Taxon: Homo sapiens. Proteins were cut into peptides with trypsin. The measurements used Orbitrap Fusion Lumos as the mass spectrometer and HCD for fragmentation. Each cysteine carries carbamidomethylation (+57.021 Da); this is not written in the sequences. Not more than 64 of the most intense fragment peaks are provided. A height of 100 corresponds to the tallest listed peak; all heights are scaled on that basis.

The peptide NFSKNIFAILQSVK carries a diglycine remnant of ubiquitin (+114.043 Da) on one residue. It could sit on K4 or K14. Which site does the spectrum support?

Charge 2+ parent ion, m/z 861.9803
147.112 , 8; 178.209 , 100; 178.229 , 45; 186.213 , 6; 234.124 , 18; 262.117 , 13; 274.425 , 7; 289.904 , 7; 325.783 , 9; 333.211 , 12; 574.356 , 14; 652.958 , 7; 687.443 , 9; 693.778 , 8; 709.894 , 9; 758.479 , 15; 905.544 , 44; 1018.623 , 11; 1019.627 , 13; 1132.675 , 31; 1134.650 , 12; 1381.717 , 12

Judged by y5 at 574.356, y7 at 758.479 and y8 at 905.544, the fit is to K4 and not to K14. K4 carries the modification: NFSK[GG]NIFAILQSVK.

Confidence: confident
Labelled peaks: 147.112 y1 | 234.124 a2 | 262.117 b2 | 333.211 y3 | 574.356 y5 | 687.443 y6 | 758.479 y7 | 905.544 y8 | 1018.623 y9 | 1019.627 y9 iso1 | 1132.675 y10